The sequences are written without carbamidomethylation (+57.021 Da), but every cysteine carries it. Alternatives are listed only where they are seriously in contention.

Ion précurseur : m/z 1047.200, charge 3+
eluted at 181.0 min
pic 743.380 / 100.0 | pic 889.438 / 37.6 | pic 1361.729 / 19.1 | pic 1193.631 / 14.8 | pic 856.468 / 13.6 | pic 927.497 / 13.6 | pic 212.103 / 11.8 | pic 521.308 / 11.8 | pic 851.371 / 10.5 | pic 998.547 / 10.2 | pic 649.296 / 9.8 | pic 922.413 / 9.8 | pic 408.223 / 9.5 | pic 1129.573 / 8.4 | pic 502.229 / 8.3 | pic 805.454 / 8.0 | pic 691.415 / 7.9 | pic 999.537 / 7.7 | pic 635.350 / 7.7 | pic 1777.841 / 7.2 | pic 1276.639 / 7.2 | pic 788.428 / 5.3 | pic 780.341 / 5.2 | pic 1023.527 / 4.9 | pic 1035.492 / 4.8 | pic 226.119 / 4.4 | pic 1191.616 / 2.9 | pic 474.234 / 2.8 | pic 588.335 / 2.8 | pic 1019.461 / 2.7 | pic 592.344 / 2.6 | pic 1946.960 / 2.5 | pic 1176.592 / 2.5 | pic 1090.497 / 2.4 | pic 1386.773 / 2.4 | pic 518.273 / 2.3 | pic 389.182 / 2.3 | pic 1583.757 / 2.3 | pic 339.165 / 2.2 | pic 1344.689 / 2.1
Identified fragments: 518.27 = y4 | 743.38 = y6 +PQ | 856.47 = y7 +I | 927.50 = y8 +A | 998.55 = y9 +A | 1129.57 = y10 +M | 1276.64 = y11 +F | 1583.76 = y14 +SGY | 1777.84 = y16 +PP | 889.44 = y16^2 | 691.42 = b7 | 805.45 = b8 +N | 1193.63 = b11 +PYQ | 1361.73 = b13 +PA | 788.43 = b8-NH3 | 1176.59 = b11-NH3 | 1344.69 = b13-NH3 | 212.10 = internal-PN | 226.12 = internal-QP | 339.17 = internal-PPSG | 389.18 = internal-PYQ | 408.22 = internal-VPNP | 502.23 = internal-PPSGY | 521.31 = internal-PNPVI | 635.35 = internal-PNPVIN | 649.30 = internal-PPSGYF
Top hit: AVPNPVINPYQPAPPSGYFMAAIPQTQNR at M+1
Assignment confidence: 90%
Modifications: none
Molecular formula: C143H216N38O40S
Share of listed intensity explained: 84%
Taxon: Homo sapiens
Observed mass: 3138.578 Da (M+1 peak)
Residues whose order the peaks leave open: A1-I7, P9-Q11, P12-A13, S16-Y18, P24-Q25, T26-R29

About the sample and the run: Organism of origin: Homo sapiens. Sample details: strain: MCF7; material: cell line. Enzyme used for proteolysis: trypsin. Acquired with HCD fragmentation.